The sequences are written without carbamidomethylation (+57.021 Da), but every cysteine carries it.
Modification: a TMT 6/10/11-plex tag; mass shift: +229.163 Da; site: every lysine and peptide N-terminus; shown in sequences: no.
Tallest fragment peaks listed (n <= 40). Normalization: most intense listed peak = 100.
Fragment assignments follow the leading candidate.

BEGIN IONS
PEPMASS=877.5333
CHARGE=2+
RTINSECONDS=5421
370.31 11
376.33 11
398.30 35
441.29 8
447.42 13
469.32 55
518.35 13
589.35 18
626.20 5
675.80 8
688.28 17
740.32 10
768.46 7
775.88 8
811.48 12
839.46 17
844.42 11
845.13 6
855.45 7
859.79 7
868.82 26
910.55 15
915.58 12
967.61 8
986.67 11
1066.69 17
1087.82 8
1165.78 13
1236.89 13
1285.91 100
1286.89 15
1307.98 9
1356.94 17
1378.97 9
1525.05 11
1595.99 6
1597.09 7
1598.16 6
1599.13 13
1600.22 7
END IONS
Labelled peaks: [(376.33, "y1"), (447.42, "y2"), (518.35, "y3"), (589.35, "y4"), (688.28, "y5"), (844.42, "y7"), (915.58, "y8"), (986.67, "y9"), (1087.82, "y10"), (1285.91, "y12"), (1356.94, "y13"), (398.30, "b2"), (469.32, "b3"), (768.46, "b6"), (839.46, "b7"), (910.55, "b8"), (967.61, "b9"), (1066.69, "b10"), (1165.78, "b11"), (1236.89, "b12"), (1307.98, "b13"), (1378.97, "b14"), (370.31, "a2"), (441.29, "a3"), (740.32, "a6"), (811.48, "a7"), (868.82, "precursor-H2O^2+"), (1286.89, "y12 isotope")]
Peptide: PAAPTTAAGVVAAAK (confidence 99%)
PTMs: only the fixed ones
Molecular formula: C73[13C]8H138N18[15N]2O22
Monoisotopic mass: 1753.0504 Da
Mass error: +1.0 ppm
Backbone bonds with an ion: 12 of 14
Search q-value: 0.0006
Protein match: COP9 signalosome complex subunit 1 (PAPYR_806, A0ABQ8UWF7)
Precursor neutral mass: 1753.052 Da
Order taken from the database: P1-A2, P4-T5

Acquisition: Sample: Paratrimastix pyriformis. enzyme=trypsin. Acquisition details: instrument Orbitrap Fusion, fragmentation CID. Fragment m/z values are accurate only to about 0.5.